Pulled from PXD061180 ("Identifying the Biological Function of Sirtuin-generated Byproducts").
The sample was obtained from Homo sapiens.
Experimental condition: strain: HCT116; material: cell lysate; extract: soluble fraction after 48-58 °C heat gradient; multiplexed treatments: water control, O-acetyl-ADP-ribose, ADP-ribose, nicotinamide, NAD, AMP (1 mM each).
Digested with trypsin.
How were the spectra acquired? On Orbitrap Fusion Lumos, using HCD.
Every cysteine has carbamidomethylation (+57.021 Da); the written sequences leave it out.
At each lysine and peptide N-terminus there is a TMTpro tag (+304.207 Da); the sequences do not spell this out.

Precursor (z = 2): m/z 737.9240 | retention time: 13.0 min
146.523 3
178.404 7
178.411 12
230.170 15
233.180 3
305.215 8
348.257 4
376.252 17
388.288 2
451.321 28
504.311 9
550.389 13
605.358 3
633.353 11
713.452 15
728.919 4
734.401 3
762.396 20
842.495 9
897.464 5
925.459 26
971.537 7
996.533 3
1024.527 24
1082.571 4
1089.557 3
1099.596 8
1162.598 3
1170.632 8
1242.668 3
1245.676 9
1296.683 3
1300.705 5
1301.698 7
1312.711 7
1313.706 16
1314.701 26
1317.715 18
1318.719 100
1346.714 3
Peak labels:
m/z 451.321: y1
m/z 550.389: y2
m/z 713.452: y3
m/z 842.495: y4
m/z 971.537: y5
m/z 1099.596: y6
m/z 376.252: b1
m/z 504.311: b2
m/z 633.353: b3
m/z 762.396: b4
m/z 925.459: b5
m/z 1024.527: b6
m/z 1082.571: y6-NH3
m/z 348.257: a1
m/z 605.358: a3
m/z 734.401: a4
m/z 897.464: a5
m/z 996.533: a6
m/z 728.919: parent-H2O^2
m/z 305.215: tag ion
Rank 1: AQEEYVK
Match probability: 99%
Close rivals: none found
Mods: only the fixed ones; Theoretical neutral mass: 1473.8324 Da; Precursor error: +0.7 ppm; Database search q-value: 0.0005; From protein: Fructose-bisphosphate aldolase A (ALDOA, P04075); Peptide ends: one end was not made by the enzyme; Residues the ladder does not order: none